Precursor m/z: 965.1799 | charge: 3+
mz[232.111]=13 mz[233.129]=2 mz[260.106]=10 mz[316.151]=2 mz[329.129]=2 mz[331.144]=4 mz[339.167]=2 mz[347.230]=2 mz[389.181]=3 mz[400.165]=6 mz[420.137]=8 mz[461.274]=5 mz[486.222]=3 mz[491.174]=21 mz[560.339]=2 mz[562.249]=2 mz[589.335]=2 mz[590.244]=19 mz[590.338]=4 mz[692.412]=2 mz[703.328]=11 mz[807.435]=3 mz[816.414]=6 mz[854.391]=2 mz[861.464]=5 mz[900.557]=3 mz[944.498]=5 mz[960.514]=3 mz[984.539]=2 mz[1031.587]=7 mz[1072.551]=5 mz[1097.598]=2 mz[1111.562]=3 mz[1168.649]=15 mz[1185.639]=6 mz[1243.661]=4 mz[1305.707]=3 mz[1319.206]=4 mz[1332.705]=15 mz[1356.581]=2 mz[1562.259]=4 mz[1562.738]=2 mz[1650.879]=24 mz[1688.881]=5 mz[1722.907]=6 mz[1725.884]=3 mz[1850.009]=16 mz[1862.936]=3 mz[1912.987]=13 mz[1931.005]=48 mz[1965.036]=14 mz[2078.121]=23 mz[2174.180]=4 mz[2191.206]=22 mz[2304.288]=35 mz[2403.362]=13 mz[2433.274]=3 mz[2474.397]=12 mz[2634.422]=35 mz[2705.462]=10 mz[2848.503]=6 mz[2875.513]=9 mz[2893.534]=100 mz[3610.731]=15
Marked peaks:
| m/z | ion |
|---|---|
| 347.23 | y3 +TVK |
| 461.27 | y4 +N |
| 560.34 | y5 +V |
| 900.56 | y8 +QVL |
| 1031.59 | y9 +M |
| 1168.65 | y10 +H |
| 1305.71 | y11 +H |
| 1650.88 | y14 +PTF |
| 861.46 | y15^2 +A |
| 1850.01 | y16 +K |
| 1965.04 | y17 +D |
| 2078.12 | y18 +L |
| 2191.21 | y19 +L |
| 2304.29 | y20 +L |
| 2403.36 | y21 +V |
| 2474.40 | y22 +A |
| 2634.42 | y23 +C[Carbamidomethyl] |
| 2705.46 | y24 +A |
| 260.11 | b2 +[Carbamidomethyl]-MA |
| 420.14 | b3 +C[Carbamidomethyl] |
| 491.17 | b4 +A |
| 590.24 | b5 +V |
| 703.33 | b6 +L |
| 816.41 | b7 +L |
| 1243.66 | b11 |
| 1725.88 | b15 |
| 1862.94 | b16 +H |
| 2433.27 | b21 |
| 2174.18 | y19-NH3 |
| 232.11 | a2 |
| 562.25 | a5 |
| 2893.53 | precursor |
| 331.14 | C[Carbamidomethyl]AV internal |
Ranking: {"[Carbamidomethyl]-MAC[Carbamidomethyl]AVLLLDKAPTFHHMQVLVNTVK": 0.70, "M[Carbamidomethyl]AC[Carbamidomethyl]AVLLLDKAPTFHHMQVLVNTVK": 0.15}
These differ only in where the modification sits.
Protein match: Vitellogenin (NEMVEDRAFT_v1g205229, A7S177) | Residues: 632-656 | Observed mass: 2892.518 Da

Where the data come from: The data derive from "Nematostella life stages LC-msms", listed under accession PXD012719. organism=Nematostella vectensis. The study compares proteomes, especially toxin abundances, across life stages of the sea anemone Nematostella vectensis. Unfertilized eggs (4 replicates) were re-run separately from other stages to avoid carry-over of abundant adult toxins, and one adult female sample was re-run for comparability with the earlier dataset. Peptides were produced with trypsin as the protease. For these measurements the instrument was Q Exactive. Processing: isotope clusters collapsed and converted to charge 1; other peaks left as measured.